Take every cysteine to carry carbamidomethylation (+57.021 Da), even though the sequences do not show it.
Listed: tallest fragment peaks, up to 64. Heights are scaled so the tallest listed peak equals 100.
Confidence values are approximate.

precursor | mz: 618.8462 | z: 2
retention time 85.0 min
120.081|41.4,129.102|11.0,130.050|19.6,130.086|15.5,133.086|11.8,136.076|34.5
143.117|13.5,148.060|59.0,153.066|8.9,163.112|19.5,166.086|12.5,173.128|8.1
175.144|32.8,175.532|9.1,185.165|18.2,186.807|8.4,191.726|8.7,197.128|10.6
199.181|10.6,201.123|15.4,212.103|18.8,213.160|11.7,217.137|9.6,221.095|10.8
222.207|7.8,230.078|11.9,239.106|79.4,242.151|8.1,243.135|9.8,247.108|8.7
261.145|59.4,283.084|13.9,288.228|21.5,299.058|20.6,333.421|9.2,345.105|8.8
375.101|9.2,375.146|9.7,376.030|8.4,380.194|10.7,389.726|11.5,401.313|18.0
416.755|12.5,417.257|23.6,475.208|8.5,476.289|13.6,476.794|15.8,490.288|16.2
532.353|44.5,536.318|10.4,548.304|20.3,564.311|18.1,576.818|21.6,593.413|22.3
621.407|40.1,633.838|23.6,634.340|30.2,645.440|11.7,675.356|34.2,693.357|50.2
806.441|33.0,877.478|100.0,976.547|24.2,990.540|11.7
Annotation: 148.060 = y1 +E | 261.145 = y2 +L | 564.311 = b5 | 693.357 = b6 +E | 806.441 = b7 +I | 877.478 = b8 +A | 976.547 = b9 +V | 130.050 = y1-H2O | 243.135 = y2-H2O | 536.318 = b10-H2O++ | 380.194 = int(LHE)
Match: AEILHEIAVLE
Chance of being right: 0.99
Calculated mass: 1235.6762 Da
Precursor error: +1.4 ppm
Explained intensity: 30%
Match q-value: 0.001
Source protein: Serine/threonine-protein kinase 17B (STK17B, O94768)
Cleavage: one end was not made by the enzyme
Stretches of unproven order: A1-H5

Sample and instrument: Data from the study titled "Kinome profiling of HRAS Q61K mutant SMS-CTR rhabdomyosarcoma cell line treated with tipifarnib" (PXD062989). The material is from Homo sapiens. Sample conditions: strain: SMS-CTR; material: rhabdomyosarcoma cell line; genotype: HRAS Q61K mutant; extract: multiplexed kinase inhibitor bead enrichment. The proteins were cleaved with trypsin. Mass spectrometer: Q Exactive HF. Fragmentation method: HCD.